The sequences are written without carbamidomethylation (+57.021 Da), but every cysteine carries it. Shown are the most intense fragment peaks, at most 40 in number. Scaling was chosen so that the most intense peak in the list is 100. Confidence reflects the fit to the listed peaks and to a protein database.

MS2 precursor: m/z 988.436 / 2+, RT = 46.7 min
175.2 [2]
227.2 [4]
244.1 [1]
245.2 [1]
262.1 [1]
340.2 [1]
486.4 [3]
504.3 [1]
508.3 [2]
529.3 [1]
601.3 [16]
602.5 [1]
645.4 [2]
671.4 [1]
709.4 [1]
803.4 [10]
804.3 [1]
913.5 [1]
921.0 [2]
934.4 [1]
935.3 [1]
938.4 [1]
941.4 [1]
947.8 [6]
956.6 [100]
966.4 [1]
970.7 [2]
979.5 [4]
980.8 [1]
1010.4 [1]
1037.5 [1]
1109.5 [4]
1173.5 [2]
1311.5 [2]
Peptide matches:
1) SRIEDSDYATEVSNM(ox)SR: firm, 99%
Mods: oxidation on M15; Chemical formula: C78H126N24O34S; Theoretical neutral mass: 1974.8589 Da; Intensity explained: 26%; Bonds covered: 7 of 16
Fragment annotation: 175.2 [y1] | 709.4 [y6] | 1173.5 [y10] | 486.4 [b4] | 601.3 [b5] | 803.4 [b7] | 966.4 [b8] | 1037.5 [b9] | 227.2 [b2-NH3] | 340.2 [b3-NH3] | 671.4 [b6-NH3] | 979.5 [precursor-H2O++] | 602.5 [b5 isotope] | 804.3 [b7 isotope]

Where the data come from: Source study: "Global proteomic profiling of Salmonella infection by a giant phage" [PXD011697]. Biological source: Salmonella phage SPN3US. Recorded for this sample: material: cells; medium: M9CA medium with glucose. Protease for the digest: trypsin. The experiment used Orbitrap Fusion Lumos as its mass spectrometer. Fragment m/z values are accurate only to about 0.5.